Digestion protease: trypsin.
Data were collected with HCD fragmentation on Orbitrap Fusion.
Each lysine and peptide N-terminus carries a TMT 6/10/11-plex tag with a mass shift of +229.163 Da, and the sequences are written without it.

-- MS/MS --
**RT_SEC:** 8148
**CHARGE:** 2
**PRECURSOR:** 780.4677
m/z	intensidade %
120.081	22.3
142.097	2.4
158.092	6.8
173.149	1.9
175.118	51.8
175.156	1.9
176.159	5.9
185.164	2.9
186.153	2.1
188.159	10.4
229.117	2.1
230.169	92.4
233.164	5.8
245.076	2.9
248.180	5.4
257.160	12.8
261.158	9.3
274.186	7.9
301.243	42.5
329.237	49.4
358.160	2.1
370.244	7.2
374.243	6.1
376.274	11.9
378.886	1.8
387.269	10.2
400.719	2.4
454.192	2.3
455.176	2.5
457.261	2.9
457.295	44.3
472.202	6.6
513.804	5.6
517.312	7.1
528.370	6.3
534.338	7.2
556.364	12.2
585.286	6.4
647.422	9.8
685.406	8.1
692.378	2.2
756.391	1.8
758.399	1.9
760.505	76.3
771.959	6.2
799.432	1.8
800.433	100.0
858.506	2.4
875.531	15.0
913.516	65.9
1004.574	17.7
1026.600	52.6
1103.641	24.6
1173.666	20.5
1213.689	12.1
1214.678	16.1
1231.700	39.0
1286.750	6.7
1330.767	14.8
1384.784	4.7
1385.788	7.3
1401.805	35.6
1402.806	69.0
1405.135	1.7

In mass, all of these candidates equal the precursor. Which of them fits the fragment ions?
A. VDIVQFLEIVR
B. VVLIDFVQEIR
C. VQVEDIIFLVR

C - VQVEDIIFLVR.

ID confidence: 99%
Labelled peaks: 120.081 [imm F], 158.092 [y1-17], 175.118 [y1], 229.117 [internal-VE], 230.169 [whole tag], 233.164 [internal-IF-28], 245.076 [internal-ED], 257.160 [y2-17], 261.158 [internal-IF], 274.186 [y2], 301.243 [a1], 329.237 [b1], 358.160 [internal-EDI], 370.244 [y3-17], 374.243 [internal-IIF], 387.269 [y3], 457.295 [b2], 472.202 [internal-QVED], 517.312 [y4-17], 528.370 [a3], 534.338 [y4], 556.364 [b3], 647.422 [y5], 685.406 [b4], 760.505 [y6], 771.959 [p-17^2+], 800.433 [b5], 858.506 [y7-17], 875.531 [y7], 913.516 [b6], 1004.574 [y8], 1026.600 [b7], 1103.641 [y9], 1173.666 [b8], 1213.689 [y10-18], 1214.678 [y10-17], 1231.700 [y10], 1286.750 [b9]